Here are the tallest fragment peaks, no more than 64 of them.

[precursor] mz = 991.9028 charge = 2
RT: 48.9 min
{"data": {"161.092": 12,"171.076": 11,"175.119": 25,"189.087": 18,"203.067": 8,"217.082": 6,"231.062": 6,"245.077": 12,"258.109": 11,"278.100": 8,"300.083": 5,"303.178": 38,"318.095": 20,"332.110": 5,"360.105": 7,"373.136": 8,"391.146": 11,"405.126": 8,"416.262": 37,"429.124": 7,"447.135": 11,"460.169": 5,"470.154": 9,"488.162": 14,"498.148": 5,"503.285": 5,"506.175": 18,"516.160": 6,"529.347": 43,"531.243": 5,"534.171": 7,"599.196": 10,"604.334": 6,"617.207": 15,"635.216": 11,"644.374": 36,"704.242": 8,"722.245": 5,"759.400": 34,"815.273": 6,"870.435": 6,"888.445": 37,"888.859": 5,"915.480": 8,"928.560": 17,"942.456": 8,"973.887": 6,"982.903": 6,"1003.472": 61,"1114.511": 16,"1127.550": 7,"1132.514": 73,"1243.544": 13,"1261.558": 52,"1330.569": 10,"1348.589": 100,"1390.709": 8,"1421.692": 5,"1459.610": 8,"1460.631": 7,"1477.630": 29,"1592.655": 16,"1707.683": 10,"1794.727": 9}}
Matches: {"TSSDDESEEDEDDLLQR": 0.99}
Molecular formula: C76H119N21O41 | Error: +1.9 ppm | Backbone bonds with an ion: 15 of 16 | Source protein: U3 small nucleolar RNA-associated protein 18 homolog (UTP18, Q9Y5J1) | Species: Homo sapiens | Neutral mass: 1981.791 Da
Assigned peaks: 1348.59 y11+; 1132.51 y9+; 1003.47 y8+; 1261.56 y10+; 529.35 y4+; 303.18 y2+; 888.45 y7+; 416.26 y3+; 644.37 y5+; 759.40 y6+; 1477.63 y12+; 175.12 y1+; 318.10 internal SDD; 506.18 b5+; 189.09 b2+; 1592.66 y13+; 1114.51 y9-H2O+; 617.21 b6-H2O+; 488.16 b5-H2O+; 1243.54 y10-H2O+; 245.08 internal DE; 161.09 a2+; 258.11 b3-H2O+; 391.15 b4+; 635.22 b6+; 447.14 internal SDDE; 171.08 b2-H2O+; 1707.68 y14+; 1330.57 y11-H2O+; 1794.73 y15+; 373.14 b4-H2O+; 405.13 internal SSDD; 203.07 internal SD; 704.24 b7-H2O+; 1459.61 y12-H2O+; 360.11 internal DDE; 982.90 parent-H2O++; 217.08 internal ES; 870.44 y7-H2O+; 231.06 internal DD; 888.86 y15-H2O++; 722.25 b7+; 332.11 internal DES; 300.08 internal SDD-H2O

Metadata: Organism(s): Homo sapiens. Sample details: treatment: SP1 motif DNA; method: label-free; digestion: trypsin and LysC. Peptides were produced with trypsin as the protease. Fragmentation = HCD.